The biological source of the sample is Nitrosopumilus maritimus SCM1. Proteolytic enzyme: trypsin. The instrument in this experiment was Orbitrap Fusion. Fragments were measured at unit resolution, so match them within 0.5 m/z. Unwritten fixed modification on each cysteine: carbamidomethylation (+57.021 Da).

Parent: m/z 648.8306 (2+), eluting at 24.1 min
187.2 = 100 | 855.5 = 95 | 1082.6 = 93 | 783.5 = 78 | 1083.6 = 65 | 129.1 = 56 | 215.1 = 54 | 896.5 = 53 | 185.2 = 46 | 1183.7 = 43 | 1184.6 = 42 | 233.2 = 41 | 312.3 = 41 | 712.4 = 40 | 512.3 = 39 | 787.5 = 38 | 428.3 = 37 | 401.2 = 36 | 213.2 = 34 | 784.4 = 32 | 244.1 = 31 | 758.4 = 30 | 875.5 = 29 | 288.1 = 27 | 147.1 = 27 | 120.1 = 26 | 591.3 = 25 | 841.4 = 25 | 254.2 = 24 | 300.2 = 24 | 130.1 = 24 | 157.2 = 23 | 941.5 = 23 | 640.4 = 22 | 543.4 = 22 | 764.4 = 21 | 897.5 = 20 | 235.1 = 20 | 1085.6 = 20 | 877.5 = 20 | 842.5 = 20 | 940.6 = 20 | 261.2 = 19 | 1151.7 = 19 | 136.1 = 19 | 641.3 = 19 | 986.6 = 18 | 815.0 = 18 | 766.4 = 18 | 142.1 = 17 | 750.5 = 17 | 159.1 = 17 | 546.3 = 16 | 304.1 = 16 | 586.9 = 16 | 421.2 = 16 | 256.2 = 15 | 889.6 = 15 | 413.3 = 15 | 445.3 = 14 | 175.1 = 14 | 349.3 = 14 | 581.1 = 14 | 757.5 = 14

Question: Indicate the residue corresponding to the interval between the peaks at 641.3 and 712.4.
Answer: For a gap of 71.1, the match is alanine (A), with residue mass 71.0.

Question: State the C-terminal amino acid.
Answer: Lysine, written K.

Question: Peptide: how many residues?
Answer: The peptide is 12 residues long.

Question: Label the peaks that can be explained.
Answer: 147.1 (y1 +K); 349.3 (y3 +AM); 512.3 (y4 +Y); 641.3 (y5 +E); 712.4 (y6 +A); 783.5 (y7 +A); 896.5 (y8 +L); 1082.6 (y10 +GE); 1183.7 (y11 +T); 215.1 (b2 +IT); 401.2 (b4 +GE); 129.1 (y1-H2O); 261.2 (y2-NH3); 766.4 (y7-NH3); 254.2 (b3-H2O); 187.2 (a2); 244.1 (a3); 136.1 (imm. Y); 784.4 (y7 isotope); 897.5 (y8 isotope); 1083.6 (y10 isotope)

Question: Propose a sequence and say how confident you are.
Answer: ITGELAAEYAMK
ID confidence: 99%
Alternatives: none close

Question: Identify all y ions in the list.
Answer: y1, y3, y4, y5, y6, y7, y8, y10 and y11.

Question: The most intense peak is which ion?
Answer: For m/z 187.2, the assignment is a2: the first 2 residues (IT), charge 1+, minus CO.

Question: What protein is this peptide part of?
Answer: succinate dehydrogenase (Nmar_0258, A9A326), residues 399 to 410.